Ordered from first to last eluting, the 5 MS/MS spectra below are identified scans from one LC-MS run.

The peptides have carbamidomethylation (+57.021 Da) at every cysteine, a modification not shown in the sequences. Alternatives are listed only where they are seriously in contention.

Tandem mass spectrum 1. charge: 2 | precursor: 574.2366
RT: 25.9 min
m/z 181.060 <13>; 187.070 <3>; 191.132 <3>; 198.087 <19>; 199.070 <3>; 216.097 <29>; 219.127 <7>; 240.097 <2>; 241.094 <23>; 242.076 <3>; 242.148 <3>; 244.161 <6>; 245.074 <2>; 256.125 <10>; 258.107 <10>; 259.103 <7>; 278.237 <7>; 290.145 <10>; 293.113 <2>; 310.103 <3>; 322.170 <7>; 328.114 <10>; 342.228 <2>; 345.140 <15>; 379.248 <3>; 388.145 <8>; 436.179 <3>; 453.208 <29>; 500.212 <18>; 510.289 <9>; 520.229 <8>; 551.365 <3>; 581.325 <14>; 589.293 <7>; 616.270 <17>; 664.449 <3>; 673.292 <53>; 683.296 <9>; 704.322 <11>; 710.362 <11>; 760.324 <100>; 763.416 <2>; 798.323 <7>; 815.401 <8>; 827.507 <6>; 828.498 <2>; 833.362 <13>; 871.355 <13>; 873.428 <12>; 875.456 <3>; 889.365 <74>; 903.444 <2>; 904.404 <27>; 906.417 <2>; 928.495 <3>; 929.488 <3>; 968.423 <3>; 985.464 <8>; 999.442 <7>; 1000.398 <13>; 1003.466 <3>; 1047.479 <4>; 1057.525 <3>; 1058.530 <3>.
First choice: [+43.0058]-SQESGYYDR
Certainty: secure, 99%
Peak annotations: y2 at 290.145, y3 at 453.208, y4 at 616.270, y5 at 673.292, y6 at 760.324, y7 at 889.365, b2 at 259.103, b3 at 388.145, y3-NH3 at 436.179, y7-H2O at 871.355, y8-NH3 at 1000.398, y8-H2O 2+ at 500.212, b2-H2O at 241.094, b2-NH3 at 242.076, internal QE-H2O at 240.097, internal QE at 258.107, internal QES at 345.140

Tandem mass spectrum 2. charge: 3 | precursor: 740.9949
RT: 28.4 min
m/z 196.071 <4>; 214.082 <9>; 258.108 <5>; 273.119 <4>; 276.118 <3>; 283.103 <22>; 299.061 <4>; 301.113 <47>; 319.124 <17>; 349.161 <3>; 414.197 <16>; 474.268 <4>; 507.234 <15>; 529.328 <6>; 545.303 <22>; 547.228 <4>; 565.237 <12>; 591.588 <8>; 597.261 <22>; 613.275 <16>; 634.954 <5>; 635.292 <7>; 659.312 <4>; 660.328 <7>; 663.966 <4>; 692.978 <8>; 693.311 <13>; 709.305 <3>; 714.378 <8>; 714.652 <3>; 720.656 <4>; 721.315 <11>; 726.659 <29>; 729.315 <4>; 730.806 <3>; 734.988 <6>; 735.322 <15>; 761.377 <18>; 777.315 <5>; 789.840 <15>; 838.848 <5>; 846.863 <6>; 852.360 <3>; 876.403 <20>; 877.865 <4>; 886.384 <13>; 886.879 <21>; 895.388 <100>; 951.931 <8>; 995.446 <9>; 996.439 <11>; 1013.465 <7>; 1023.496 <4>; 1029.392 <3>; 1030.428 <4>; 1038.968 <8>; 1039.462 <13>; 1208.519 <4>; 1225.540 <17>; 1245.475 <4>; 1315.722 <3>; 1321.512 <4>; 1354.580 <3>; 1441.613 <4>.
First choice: [+43.0058]-TSSLPNHSEPDHDTDAGLER
Certainty: secure, 99%
Peak annotations: y4 at 474.268, y5 at 545.303, y6 at 660.328, y7 at 761.377, y8 at 876.403, y9 at 1013.465, y9 2+ at 507.234, y11 at 1225.540, y11 2+ at 613.275, y12 at 1354.580, y13 at 1441.613, y13 2+ at 721.315, y14 2+ at 789.840, y15 2+ at 846.863, y16 2+ at 895.388, y17 2+ at 951.931, y17 3+ at 634.954, y18 2+ at 995.446, y18 3+ at 663.966, y19 2+ at 1038.968, y19 3+ at 692.978, b3 at 319.124, b9 at 996.439, b11 at 1208.519, b13 2+ at 730.806, b15 2+ at 838.848, y16-H2O 2+ at 886.384, y16-NH3 2+ at 886.879, b2-H2O at 214.082, b3-H2O at 301.113, b4-H2O at 414.197, parent-H2O 3+ at 734.988, parent-NH3 3+ at 735.322, internal PNH at 349.161, internal PNHSE at 565.237, y17 3+ iso1 at 635.292, y19 3+ iso1 at 693.311, y19 2+ iso1 at 1039.462

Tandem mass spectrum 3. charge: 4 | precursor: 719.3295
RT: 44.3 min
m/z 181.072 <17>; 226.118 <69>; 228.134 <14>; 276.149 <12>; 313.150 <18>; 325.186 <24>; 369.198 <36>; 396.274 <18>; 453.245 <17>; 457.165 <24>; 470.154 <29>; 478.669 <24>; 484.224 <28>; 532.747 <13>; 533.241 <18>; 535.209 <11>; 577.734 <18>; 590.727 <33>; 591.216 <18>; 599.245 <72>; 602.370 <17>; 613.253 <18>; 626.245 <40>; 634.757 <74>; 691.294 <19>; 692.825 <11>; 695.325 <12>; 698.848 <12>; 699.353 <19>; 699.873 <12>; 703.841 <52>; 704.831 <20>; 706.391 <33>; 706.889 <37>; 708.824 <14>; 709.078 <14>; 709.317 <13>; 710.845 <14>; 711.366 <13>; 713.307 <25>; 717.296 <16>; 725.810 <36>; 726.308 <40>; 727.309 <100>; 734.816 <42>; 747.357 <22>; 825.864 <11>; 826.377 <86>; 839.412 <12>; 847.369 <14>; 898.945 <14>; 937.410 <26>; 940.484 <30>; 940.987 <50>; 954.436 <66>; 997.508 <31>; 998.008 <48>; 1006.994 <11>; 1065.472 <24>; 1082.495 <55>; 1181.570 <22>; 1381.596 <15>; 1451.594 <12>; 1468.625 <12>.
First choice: [+43.0058]-HCAYEHDIQALSPQVQQVQDDGHR
Certainty: secure, 99%
Peak annotations: y3 at 369.198, y4 at 484.224, y6 at 727.309, y7 at 826.377, y8 at 954.436, y9 at 1082.495, y10 at 1181.570, y12 2+ at 703.841, y13 2+ at 747.357, y15 2+ at 839.412, b1 at 181.072, b7 2+ at 478.669, b8 2+ at 535.209, b10 2+ at 634.757, b11 at 1381.596, b11 2+ at 691.294, b12 at 1468.625, b12 2+ at 734.816, b14 2+ at 847.369, y8-NH3 at 937.410, y9-NH3 at 1065.472, y9-H2O 2+ at 532.747, y9-NH3 2+ at 533.241, y12-NH3 2+ at 695.325, b9-NH3 2+ at 590.727, b10-NH3 2+ at 626.245, b12-NH3 at 1451.594, b12-H2O 2+ at 725.810, b12-NH3 2+ at 726.308, internal PQ at 226.118, internal QV at 228.134, internal SPQ at 313.150, internal PQV at 325.186, internal PQVQ at 453.245

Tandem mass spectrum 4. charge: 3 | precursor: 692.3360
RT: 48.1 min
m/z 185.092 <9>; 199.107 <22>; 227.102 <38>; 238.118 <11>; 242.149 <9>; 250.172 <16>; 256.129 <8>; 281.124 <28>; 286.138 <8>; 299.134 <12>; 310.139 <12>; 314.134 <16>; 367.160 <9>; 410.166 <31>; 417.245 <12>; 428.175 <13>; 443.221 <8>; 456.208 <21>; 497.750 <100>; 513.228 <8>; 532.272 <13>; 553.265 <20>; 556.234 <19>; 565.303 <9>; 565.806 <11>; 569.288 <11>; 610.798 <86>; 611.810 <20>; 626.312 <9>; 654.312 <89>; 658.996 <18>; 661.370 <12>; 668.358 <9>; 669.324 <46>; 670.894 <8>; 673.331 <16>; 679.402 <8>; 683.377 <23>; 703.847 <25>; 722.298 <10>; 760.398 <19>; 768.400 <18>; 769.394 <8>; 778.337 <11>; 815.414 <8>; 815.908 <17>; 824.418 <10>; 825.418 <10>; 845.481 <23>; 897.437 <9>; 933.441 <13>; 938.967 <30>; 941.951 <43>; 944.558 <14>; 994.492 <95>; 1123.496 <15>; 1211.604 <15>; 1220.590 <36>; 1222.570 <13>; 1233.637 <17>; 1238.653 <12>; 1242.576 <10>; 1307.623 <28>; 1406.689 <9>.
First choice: [+43.0058]-GPTEQLVSPEPEVHDIER
Certainty: secure, 99%
Peak annotations: y3 at 417.245, y4 at 532.272, y7 at 897.437, y8 at 994.492, y8 2+ at 497.750, y10 at 1220.590, y10 2+ at 610.798, y11 2+ at 654.312, y12 2+ at 703.847, y13 2+ at 760.398, y14 2+ at 824.418, y17 3+ at 658.996, b3 at 299.134, b4 at 428.175, b5 at 556.234, b6 at 669.324, b12 at 1307.623, b13 at 1406.689, y9-H2O 2+ at 553.265, y14-H2O 2+ at 815.414, y14-NH3 2+ at 815.908, b3-H2O at 281.124, b4-H2O at 410.166, b17-H2O 2+ at 941.951, internal SP at 185.092, internal PT at 199.107, internal PE at 227.102, internal QL at 242.149, internal SPE at 314.134, internal PTEQ at 456.208, internal PTEQL at 569.288, internal PTEQLV at 668.358

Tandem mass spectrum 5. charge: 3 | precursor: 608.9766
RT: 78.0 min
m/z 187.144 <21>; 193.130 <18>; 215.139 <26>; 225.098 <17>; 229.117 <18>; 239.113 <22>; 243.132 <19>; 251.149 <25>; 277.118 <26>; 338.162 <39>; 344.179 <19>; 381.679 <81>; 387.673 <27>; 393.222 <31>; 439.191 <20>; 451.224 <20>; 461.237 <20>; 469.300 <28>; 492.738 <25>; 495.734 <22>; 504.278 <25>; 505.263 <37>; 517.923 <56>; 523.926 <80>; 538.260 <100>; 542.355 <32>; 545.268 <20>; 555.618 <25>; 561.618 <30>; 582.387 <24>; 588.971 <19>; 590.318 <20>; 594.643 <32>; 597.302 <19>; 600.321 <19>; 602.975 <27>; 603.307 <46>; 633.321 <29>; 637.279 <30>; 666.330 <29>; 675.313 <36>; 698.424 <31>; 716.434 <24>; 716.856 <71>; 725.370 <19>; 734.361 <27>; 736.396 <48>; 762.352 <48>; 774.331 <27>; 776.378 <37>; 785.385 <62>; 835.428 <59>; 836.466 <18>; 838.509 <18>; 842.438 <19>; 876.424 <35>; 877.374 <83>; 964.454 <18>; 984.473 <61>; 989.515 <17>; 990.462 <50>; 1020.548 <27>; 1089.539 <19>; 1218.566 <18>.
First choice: [+43.0058]-VLHTLEVLDSHSFER
Certainty: secure, 99%
Peak annotations: y3 at 451.224, y4 at 538.260, y5 at 675.313, y5 2+ at 338.162, y6 at 762.352, y6 2+ at 381.679, y7 at 877.374, y7 2+ at 439.191, y8 at 990.462, y8 2+ at 495.734, y9 at 1089.539, y9 2+ at 545.268, y10 at 1218.566, y11 2+ at 666.330, y12 2+ at 716.856, y13 2+ at 785.385, y13 3+ at 523.926, y14 3+ at 561.618, b3 at 393.222, b6 at 736.396, y13-H2O 2+ at 776.378, parent-H2O 3+ at 602.975, parent-NH3 3+ at 603.307, internal TL-CO at 187.144, internal TL at 215.139, internal SH at 225.098, internal EV at 229.117, internal HT at 239.113, internal LE at 243.132, internal LH at 251.149, internal FE at 277.118, internal TLE at 344.179

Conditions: This one is from Homo sapiens. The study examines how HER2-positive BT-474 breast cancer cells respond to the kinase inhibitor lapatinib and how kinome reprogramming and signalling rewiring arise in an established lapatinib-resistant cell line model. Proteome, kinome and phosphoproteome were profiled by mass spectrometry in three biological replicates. Conditions of this sample: strain: BT-474; material: cultured breast cancer cells; extract: full proteome, hydrophilic strong anion exchange fractionation; fraction: 18. Cleavage enzyme: trypsin. Ions fragmented via HCD.